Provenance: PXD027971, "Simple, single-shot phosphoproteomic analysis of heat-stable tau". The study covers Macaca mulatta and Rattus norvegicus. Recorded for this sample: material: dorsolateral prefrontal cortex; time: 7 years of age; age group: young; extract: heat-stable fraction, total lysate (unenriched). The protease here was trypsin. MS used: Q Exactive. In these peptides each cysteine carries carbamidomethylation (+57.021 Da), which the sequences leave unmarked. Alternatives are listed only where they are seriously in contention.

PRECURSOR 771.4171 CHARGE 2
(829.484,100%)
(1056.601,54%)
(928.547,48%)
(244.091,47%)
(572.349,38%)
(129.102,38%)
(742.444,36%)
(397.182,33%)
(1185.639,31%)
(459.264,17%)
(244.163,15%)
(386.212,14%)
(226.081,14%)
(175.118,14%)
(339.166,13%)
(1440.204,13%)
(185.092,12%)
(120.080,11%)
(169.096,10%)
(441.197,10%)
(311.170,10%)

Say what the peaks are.
175.118 (y1); 459.264 (y4); 572.349 (y5); 742.444 (y7); 829.484 (y8); 928.547 (y9); 1056.601 (y10); 1185.639 (y11); 244.091 (b2); 226.081 (b2-H2O); 339.166 (b3-H2O)

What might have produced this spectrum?
ENLEQVSGIIGNLR
Match confidence: firm, 99%

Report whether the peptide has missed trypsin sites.
None.

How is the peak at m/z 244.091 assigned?
The peak at m/z 244.091 is b2: the first 2 residues (EN), charge 1+.

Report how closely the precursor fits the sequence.
The calculated m/z comes out at 771.4177, for an error of -0.8 ppm.